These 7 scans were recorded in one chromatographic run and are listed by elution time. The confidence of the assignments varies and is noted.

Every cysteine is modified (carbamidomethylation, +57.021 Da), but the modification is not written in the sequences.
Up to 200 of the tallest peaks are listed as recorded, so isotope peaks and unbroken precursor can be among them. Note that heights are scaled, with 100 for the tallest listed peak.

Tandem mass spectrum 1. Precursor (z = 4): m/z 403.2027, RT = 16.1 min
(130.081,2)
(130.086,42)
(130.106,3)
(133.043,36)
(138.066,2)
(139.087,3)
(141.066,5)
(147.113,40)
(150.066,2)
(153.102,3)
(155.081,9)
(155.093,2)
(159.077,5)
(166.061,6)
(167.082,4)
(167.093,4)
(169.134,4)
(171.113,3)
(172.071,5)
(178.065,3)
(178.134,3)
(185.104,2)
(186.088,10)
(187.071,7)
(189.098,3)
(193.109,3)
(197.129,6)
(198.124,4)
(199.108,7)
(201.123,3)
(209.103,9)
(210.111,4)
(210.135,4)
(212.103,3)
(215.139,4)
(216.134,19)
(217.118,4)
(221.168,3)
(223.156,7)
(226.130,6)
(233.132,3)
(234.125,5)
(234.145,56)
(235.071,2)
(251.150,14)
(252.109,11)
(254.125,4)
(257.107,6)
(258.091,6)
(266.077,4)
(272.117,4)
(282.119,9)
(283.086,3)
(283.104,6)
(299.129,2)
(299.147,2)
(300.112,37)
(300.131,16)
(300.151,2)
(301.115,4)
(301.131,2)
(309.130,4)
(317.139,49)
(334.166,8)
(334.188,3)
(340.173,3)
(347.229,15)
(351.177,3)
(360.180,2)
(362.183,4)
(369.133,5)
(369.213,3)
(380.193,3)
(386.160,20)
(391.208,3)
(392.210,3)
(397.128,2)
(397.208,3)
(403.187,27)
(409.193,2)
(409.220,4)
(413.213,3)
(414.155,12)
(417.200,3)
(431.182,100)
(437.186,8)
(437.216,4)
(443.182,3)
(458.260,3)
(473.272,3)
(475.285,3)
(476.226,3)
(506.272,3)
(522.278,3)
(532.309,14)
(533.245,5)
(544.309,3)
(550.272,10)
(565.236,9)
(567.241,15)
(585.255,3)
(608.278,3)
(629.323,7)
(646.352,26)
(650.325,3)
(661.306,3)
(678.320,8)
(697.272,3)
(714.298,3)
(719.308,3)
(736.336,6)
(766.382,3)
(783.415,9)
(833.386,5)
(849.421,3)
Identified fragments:
y1-NH3: 130.086
a1: 133.043
y1: 147.113
b2-H2O^2: 150.066
int PG: 155.081
int GE-CO: 159.077
int NG: 172.071
int GQ: 186.088
int GE: 187.071
int IS: 201.123
int NP: 212.103
y2-H2O: 216.134
y2-NH3: 217.118
int LH-CO: 223.156
y2: 234.145
int LH: 251.150
int HN: 252.109
b2-H2O: 299.129
b2-NH3: 300.112
int NGQ: 300.131
b2-NH3 isotope: 301.115
int NGQ isotope: 301.131
int HNG: 309.130
b2: 317.139
y3: 347.229
int ELH-H2O: 362.183
int ELH: 380.193
y7^2: 392.210
int PGEL: 397.208
int NGQI: 413.213
b3-NH3: 414.155
b3: 431.182
int HNGQ: 437.186
int GELH: 437.216
y4-NH3: 458.260
y4: 475.285
y5: 532.309
b5-H2O: 567.241
b5: 585.255
y6-NH3: 629.323
y6: 646.352
b6-NH3: 697.272
b6: 714.298
y7-NH3: 766.382
y7: 783.415
Top hit: CRNPGELHNGQISK
Certainty: almost certain, 99%

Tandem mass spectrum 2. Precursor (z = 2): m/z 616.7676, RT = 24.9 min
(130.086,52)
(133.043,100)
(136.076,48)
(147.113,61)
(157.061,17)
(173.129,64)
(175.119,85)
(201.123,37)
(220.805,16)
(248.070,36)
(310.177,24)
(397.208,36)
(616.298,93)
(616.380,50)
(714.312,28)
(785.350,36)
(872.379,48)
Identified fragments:
y1-NH3: 130.086
C(cam) immonium: 133.043
Y immonium: 136.076
y1: 147.113
a2: 173.129
b2: 201.123
int SC: 248.070
y2: 310.177
y3: 397.208
y6: 714.312
y7: 785.350
y8: 872.379
Top hit: ISCSAGEMSYK
Certainty: almost certain, 99%

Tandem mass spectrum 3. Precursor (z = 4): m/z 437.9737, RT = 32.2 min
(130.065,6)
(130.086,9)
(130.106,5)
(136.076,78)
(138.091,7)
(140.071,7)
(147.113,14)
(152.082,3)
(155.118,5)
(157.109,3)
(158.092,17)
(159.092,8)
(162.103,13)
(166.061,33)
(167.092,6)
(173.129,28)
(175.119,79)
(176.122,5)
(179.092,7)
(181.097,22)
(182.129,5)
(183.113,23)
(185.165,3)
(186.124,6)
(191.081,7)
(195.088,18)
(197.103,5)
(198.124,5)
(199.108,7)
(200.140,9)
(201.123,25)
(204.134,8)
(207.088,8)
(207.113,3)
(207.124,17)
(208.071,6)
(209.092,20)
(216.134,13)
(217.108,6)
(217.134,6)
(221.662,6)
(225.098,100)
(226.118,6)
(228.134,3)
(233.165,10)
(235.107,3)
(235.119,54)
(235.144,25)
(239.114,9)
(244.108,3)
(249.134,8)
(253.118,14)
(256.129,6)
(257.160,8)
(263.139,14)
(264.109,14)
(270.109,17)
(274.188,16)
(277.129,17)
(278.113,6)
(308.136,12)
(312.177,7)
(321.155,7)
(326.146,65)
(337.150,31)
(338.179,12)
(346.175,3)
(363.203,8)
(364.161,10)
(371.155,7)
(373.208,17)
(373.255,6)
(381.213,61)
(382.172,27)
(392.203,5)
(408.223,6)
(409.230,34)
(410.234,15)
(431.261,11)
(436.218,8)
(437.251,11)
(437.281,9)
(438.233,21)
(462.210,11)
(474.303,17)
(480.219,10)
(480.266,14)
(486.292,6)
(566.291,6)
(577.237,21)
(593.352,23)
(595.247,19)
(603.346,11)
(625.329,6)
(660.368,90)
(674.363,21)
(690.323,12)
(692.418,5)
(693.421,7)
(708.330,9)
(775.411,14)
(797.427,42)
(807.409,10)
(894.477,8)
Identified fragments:
y1-H2O: 157.109
y1-NH3: 158.092
y1: 175.119
y1 isotope: 176.122
a2: 197.103
b2-H2O: 207.088
b2: 225.098
int TPG: 256.129
y2-NH3: 257.160
int PGD: 270.109
y2: 274.188
b3-H2O: 308.136
b3: 326.146
int TPGD: 371.155
y3: 373.255
b5-H2O: 462.210
y4: 474.303
b5: 480.219
b6-H2O: 577.237
b6: 595.247
y5: 603.346
y6: 660.368
b7-H2O: 690.323
b7: 708.330
y7: 797.427
y8: 894.477
Top hit: SHTPGDLFPHGETVVR
Certainty: almost certain, 99%

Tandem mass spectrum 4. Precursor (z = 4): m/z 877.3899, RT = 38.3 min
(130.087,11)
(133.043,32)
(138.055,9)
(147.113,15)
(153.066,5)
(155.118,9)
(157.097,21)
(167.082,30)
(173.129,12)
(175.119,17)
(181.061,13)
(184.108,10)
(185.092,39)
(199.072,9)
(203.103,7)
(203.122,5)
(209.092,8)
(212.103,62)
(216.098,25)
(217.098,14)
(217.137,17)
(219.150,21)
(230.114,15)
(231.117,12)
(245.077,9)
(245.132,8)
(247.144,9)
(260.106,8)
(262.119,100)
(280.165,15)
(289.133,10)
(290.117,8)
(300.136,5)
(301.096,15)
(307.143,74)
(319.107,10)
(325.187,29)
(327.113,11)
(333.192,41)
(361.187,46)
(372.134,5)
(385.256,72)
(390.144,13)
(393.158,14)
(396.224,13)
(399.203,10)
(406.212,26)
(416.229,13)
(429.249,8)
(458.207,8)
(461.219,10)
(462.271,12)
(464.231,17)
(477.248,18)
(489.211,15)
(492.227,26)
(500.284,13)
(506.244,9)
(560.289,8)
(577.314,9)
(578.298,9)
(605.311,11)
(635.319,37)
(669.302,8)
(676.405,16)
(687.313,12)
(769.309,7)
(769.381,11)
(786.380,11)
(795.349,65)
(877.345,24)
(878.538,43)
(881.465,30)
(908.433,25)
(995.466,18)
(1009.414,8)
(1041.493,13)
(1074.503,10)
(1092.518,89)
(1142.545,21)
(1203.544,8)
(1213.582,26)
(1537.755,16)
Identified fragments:
y1-NH3: 130.087
C(cam) immonium: 133.043
y1: 147.113
int GTA-H2O: 212.103
int GTA: 230.114
b3: 262.119
y2-H2O: 289.133
y2-NH3: 290.117
int CGT-H2O: 301.096
y2: 307.143
int CGT: 319.107
a4: 333.192
b4: 361.187
int CGTA: 390.144
y3: 406.212
int PSIC: 458.207
a5: 464.231
y4: 477.248
b5: 492.227
y5-H2O: 560.289
a6: 577.314
y5: 578.298
b6: 605.311
y6: 635.319
y7: 795.349
y8: 908.433
y9: 995.466
y10-H2O: 1074.503
y10: 1092.518
y11-NH3: 1203.544
Top hit: GGFVMLSNEKDCKDVDECTTQPSICGTAVCK
Certainty: highly likely, 90%

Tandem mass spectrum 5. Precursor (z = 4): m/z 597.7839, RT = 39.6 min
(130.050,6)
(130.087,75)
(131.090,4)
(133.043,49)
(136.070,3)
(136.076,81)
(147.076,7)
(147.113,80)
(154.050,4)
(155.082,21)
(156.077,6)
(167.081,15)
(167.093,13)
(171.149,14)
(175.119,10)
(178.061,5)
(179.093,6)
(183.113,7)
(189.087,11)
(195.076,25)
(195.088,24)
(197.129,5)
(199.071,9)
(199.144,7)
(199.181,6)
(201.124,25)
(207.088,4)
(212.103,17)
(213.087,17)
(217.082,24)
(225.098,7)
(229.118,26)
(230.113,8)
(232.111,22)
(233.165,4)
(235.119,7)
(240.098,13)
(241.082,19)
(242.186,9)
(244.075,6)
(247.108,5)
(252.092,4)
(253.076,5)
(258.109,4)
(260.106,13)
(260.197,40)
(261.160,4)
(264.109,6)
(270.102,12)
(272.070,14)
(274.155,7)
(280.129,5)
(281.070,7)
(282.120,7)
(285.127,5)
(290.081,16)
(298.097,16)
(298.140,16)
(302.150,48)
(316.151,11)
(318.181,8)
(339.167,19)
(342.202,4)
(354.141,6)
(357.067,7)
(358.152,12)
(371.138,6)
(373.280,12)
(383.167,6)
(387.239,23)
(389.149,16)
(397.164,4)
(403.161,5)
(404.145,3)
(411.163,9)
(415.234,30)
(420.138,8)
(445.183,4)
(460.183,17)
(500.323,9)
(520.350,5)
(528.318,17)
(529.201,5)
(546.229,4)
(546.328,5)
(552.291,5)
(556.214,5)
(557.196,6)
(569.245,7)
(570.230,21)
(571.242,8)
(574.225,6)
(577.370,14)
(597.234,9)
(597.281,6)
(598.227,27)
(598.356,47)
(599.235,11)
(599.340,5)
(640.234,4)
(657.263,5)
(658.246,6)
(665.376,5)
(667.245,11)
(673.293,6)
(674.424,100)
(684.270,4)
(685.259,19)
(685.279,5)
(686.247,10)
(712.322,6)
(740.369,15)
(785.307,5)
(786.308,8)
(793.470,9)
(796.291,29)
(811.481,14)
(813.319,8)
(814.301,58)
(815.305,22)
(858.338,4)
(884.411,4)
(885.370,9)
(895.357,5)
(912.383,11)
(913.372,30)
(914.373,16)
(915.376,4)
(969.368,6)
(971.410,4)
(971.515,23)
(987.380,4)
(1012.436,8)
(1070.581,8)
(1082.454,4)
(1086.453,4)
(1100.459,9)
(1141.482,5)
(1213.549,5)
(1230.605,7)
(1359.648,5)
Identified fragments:
y1-NH3: 130.087
y1-NH3 isotope: 131.090
C(cam) immonium: 133.043
Y immonium: 136.076
y1: 147.113
int PG: 155.082
int GH-CO: 167.093
int VV-CO: 171.149
int SE-CO: 189.087
int GH: 195.088
int SE-H2O: 199.071
int VV: 199.144
int EV-CO: 201.124
int HS-H2O: 207.088
int SE: 217.082
int HS: 225.098
int EV: 229.118
a2: 230.113
int CV-CO: 232.111
int FL-CO: 233.165
int HP: 235.119
b2-H2O: 240.098
b2-NH3: 241.082
y2-H2O: 242.186
b2: 258.109
int CV: 260.106
y2: 260.197
int FL: 261.160
int GHS-H2O: 264.109
int CH-CO: 270.102
int EC-H2O: 272.070
int GHS: 282.120
int EC: 290.081
int CH: 298.097
int SEV-H2O: 298.140
int PGF: 302.150
int SEV: 316.151
int GFL: 318.181
int HSE: 354.141
int YGH: 358.152
int VEC-H2O: 371.138
y3: 373.280
int VEC: 389.149
int VCH: 397.164
b3-H2O: 403.161
b3-NH3: 404.145
int GHSE: 411.163
int PGFL: 415.234
int CVC: 420.138
int YGHS: 445.183
b4-H2O: 460.183
y4: 520.350
int PGFLL: 528.318
int CVCH: 557.196
b10-NH3^2: 571.242
y5: 577.370
y6: 674.424
b6-H2O: 684.270
b6-NH3: 685.259
y7: 811.481
b7-H2O: 813.319
b7-NH3: 814.301
b7-NH3 isotope: 815.305
b8-H2O: 912.383
b8-NH3: 913.372
b8-NH3 isotope: 914.373
b8-NH3 2nd isotope: 915.376
y8: 971.515
b9-NH3: 1012.436
y9: 1070.581
b10-NH3: 1141.482
y10: 1230.605
y11: 1359.648
Top hit: QEYGHSEVVECVCHPGFLLK
Certainty: highly likely, 90%

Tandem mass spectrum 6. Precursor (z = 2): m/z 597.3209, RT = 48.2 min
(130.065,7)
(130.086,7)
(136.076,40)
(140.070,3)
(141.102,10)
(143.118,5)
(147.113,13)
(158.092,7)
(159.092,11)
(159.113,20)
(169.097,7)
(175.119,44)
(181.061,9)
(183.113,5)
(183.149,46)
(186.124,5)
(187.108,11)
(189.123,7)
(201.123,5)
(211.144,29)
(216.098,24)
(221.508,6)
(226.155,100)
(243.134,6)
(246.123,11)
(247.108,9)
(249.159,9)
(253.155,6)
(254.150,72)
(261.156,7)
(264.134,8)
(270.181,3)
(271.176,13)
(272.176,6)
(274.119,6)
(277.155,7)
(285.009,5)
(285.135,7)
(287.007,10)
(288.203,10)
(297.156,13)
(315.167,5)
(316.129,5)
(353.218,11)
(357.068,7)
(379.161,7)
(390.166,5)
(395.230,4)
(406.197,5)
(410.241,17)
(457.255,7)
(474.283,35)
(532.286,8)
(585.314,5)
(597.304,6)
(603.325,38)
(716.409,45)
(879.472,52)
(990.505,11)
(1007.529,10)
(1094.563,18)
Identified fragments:
Y immonium: 136.076
y1-NH3: 158.092
W immonium: 159.092
a2: 159.113
b2-H2O: 169.097
y1: 175.119
b2: 187.108
int SQ: 216.098
int IE: 243.134
int YI-CO: 249.159
y2-NH3: 271.176
int YI: 277.155
y2: 288.203
b3-H2O: 297.156
b3: 315.167
int EW: 316.129
int SQY: 379.161
int YIE: 406.197
y3-NH3: 457.255
y3: 474.283
y4-H2O: 585.314
y4: 603.325
y5: 716.409
y6: 879.472
y7-NH3: 990.505
y7: 1007.529
y8: 1094.563
Top hit: VSQYIEWLR
Certainty: almost certain, 99%

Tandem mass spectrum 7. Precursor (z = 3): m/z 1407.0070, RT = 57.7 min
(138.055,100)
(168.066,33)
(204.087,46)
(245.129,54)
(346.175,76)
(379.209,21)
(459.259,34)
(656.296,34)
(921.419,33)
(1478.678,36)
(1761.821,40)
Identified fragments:
int PF: 245.129
b3: 346.175
y3: 379.209
b4: 459.259
y7: 921.419
y12: 1478.678
y15: 1761.821
Top hit: TPFITNPGYDNGNGIQLPGTSGQQPSVGQQMIFEEHGFR
Certainty: about even, 60%
Alternative assignments: other - about even, 40%

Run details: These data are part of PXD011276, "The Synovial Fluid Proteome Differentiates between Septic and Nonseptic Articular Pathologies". Sample from Equus caballus. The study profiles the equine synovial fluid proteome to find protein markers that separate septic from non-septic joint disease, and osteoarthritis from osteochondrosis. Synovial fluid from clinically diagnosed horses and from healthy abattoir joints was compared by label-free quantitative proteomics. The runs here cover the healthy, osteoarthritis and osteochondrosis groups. Conditions of this sample: material: synovial fluid; health: osteochondrosis; extract: ProteoMiner low-abundance protein enrichment, on-bead tryptic digest. Protease: trypsin. Note that the instrument was Q Exactive.